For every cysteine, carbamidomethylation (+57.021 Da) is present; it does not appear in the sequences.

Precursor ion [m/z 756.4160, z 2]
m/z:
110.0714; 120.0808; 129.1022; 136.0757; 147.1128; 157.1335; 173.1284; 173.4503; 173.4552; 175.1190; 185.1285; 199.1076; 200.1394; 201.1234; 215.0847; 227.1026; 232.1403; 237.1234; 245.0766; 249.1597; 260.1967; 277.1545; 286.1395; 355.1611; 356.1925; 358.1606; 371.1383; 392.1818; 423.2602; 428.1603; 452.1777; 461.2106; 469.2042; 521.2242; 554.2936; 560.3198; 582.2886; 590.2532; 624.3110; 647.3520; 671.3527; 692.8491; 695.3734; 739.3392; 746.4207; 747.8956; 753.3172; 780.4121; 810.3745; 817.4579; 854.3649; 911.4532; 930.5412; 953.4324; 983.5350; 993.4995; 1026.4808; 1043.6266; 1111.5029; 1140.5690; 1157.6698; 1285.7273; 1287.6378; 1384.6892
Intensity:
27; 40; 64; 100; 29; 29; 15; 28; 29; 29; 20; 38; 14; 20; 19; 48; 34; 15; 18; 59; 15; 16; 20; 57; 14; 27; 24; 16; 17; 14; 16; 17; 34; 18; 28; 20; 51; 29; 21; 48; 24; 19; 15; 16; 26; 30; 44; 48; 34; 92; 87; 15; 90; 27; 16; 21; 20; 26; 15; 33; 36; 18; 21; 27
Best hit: PEQNLIAVSHYLK, 99%
Formula: C69H110N18O20; Mass error: +2.0 ppm; Bond coverage: 11 of 12; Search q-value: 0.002
Peak labels:
  136.0757 Y immonium
  817.4579 y7
  930.5412 y8
  129.1022 y1-H2O
  249.1597 internal-YL-CO
  355.1611 b3
  582.2886 b5
  227.1026 b2
  647.3520 y5
  199.1076 a2
  1157.6698 y10
  469.2042 b4
  747.8956 prec-NH3++
  157.1335 internal-IA-CO
  147.1128 y1
  554.2936 a5
  110.0714 H immonium
  1043.6266 y9
  746.4207 y6
  560.3198 y4
  185.1285 internal-IA
  1285.7273 y11
  423.2602 y3
  452.1777 b4-NH3
  277.1545 internal-YL
  695.3734 b6
  260.1967 y2
  356.1925 internal-QNL

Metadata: The study covers Sulfurospirillum multivorans and Sulfurospirillum cavolei NBRC 109482. Experimental condition: material: cells; extract: crude extract, short SDS gel cleanup. Proteins were subjected to digestion with trypsin. Spectra were recorded on Orbitrap Fusion using HCD fragmentation.